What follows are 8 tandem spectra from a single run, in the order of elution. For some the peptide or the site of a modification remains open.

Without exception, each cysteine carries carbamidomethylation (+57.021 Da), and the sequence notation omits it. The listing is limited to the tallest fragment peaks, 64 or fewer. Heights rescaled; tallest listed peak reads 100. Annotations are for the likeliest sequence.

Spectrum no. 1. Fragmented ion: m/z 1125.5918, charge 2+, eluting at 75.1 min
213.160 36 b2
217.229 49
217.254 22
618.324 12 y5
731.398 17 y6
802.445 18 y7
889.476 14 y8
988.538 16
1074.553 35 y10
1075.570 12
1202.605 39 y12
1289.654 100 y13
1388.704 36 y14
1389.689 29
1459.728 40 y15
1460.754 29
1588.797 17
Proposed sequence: VIVSTYQAVSGAGQSAINETVR
Conf.: high
Elemental formula: C96H160N28O34 | Protein's organism: Streptococcus mutans | Measured neutral mass: 2249.169 Da | Order not fixed by the main ion series: V1-I2, V3-Q7, G11-A12, G13-Q14, N18-R22

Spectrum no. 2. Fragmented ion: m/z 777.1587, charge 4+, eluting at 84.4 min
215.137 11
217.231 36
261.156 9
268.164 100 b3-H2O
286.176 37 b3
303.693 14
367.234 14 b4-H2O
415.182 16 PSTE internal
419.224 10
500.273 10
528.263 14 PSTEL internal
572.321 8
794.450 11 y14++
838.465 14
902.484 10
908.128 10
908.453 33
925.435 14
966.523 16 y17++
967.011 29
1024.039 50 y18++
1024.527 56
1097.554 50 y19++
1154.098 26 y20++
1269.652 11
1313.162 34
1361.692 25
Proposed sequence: VVSVPSTELFDEQSAAYKEAILPNSVRR
Conf.: low
Measured neutral mass: 3104.606 Da

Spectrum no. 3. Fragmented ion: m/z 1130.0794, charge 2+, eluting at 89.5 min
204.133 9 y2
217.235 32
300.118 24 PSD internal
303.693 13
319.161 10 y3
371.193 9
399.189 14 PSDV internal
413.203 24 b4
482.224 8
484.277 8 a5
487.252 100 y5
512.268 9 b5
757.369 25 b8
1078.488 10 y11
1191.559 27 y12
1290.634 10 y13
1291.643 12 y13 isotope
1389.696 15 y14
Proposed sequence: IPSDVTSGIVVLSTQSGMPADGK
Conf.: high
Elemental formula: C96H163N25O35S | Protein's organism: Streptococcus mutans | Measured neutral mass: 2258.144 Da | Order not fixed by the main ion series: I1-D4, T6-G8, S13-M18, P19-A20, G22-K23

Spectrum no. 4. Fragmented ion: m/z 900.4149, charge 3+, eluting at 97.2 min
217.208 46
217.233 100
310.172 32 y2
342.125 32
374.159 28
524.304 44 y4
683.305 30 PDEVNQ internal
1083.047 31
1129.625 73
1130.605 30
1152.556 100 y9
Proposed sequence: AMNSYNAPDEVNQIDWNNVTLYK
Conf.: low
Measured neutral mass: 2698.223 Da

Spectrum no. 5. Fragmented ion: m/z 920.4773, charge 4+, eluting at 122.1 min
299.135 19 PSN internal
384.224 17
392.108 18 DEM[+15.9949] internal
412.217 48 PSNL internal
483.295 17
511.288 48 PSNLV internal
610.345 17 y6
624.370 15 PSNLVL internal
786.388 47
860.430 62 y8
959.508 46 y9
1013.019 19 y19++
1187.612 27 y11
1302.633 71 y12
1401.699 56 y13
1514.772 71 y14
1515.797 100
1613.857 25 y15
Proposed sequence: VITETGLTTADEM[+15.9949]LYPSNLVLVDDLVSYHAVGAR
Conf.: low
Measured neutral mass: 3677.880 Da

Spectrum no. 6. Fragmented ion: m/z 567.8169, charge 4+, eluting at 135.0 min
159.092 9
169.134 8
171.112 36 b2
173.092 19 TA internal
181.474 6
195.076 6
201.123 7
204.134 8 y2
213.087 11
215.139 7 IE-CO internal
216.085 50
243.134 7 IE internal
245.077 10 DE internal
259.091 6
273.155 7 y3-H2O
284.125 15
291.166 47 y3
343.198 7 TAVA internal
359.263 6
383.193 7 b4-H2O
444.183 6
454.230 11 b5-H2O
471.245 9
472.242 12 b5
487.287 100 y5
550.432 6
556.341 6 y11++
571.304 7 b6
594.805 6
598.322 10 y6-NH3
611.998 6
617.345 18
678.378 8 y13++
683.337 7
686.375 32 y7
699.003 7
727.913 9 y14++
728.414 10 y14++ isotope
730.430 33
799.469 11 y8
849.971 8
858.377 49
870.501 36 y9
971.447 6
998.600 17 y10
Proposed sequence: GIETAVATAVDELKAIAQPVSGK
Conf.: very high
Elemental formula: C99H170N26O34 | Protein's organism: Streptococcus mutans | Measured neutral mass: 2267.238 Da | Order not fixed by the main ion series: G1-I2, E3-A5, A7-A9, D11-E12, A17-Q18, P19-V20, G22-K23

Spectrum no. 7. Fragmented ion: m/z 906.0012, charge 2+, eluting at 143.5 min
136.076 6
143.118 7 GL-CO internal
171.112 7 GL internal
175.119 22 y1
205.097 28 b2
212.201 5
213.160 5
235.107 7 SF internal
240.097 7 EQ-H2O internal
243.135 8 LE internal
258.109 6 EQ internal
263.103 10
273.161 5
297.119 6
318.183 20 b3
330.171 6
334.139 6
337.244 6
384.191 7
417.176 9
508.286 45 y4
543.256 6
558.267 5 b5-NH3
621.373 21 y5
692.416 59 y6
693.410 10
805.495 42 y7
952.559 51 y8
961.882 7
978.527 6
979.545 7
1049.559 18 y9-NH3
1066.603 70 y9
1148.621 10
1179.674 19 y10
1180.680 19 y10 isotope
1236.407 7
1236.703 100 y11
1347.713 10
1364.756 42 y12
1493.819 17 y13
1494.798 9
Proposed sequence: FGLEQGLNFIAISFVR
Conf.: high
Elemental formula: C86H131N21O22 | Protein's organism: Streptococcus mutans | Measured neutral mass: 1809.988 Da | Order not fixed by the main ion series: F1-G2, S13-V15

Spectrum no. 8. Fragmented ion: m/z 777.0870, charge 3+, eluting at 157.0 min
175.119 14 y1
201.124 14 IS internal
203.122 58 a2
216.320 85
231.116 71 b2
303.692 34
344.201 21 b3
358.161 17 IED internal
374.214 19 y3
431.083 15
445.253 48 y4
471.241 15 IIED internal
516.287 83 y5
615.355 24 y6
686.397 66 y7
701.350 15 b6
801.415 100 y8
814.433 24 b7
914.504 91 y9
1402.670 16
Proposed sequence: MVIIEDLISTGGSVLDAVAAAQR
Conf.: very high
Elemental formula: C100H173N27O34S | Protein's organism: Streptococcus mutans | Measured neutral mass: 2328.239 Da | Order not fixed by the main ion series: M1-V2, I4-D6, I8-V14, A21-Q22

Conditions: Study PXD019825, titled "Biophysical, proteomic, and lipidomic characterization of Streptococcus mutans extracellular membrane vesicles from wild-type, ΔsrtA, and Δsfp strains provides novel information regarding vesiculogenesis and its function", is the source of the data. Organism(s): Streptococcus mutans serotype C. Conditions of this sample: material: cytoplasmic membrane; medium: Terleckyj defined medium; genotype: sfp deletion. The peptides come from proteins digested with trypsin. The spectra were recorded on Q Exactive HF.